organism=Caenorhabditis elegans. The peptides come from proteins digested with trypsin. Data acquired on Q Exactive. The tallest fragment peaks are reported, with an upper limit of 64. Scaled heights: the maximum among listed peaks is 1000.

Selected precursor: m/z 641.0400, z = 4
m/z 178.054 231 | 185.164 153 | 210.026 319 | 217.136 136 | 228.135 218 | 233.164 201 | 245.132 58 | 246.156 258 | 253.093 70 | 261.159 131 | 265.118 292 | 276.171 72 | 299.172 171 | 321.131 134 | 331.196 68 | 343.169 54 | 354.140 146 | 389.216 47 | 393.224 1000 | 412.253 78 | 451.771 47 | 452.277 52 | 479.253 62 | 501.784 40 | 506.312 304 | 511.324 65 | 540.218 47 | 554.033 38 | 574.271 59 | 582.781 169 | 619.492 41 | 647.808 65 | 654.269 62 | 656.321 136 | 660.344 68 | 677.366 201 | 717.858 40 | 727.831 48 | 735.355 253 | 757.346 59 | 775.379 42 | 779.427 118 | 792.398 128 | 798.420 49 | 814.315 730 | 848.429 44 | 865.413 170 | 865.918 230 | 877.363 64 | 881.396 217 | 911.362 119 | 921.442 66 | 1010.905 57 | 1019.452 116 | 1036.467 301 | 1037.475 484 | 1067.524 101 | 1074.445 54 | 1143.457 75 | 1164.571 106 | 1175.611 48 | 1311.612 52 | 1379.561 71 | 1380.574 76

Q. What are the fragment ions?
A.
228.135	int NI
233.164	int IF-CO
246.156	y2
253.093	int HD
261.159	int IF
265.118	a2
276.171	int FK
354.140	int THD
393.224	y3
506.312	y4
540.218	int WTHD
574.271	y10-NH3(2+)
582.781	y10(2+)
647.808	y11-NH3(2+)
656.321	y11(2+)
660.344	y6-NH3
677.366	y6
735.355	y13(2+)
775.379	y7-NH3
792.398	y7
814.315	b6-H2O
865.413	y15(2+)
865.918	y15(2+)+i
911.362	b7-H2O
921.442	y8
1019.452	y9-NH3
1036.467	y9
1074.445	b8-H2O
1164.571	y10
1311.612	y11
1379.561	b11-H2O
1380.574	b11-H2O+i

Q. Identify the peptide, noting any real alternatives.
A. EYWTHDPYSAFKDEDGNIFAR (high, 99%)

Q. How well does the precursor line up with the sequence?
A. The calculated m/z comes out at 641.0397, for an error of +0.5 ppm.

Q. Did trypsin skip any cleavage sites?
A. It contains 1, located after K12.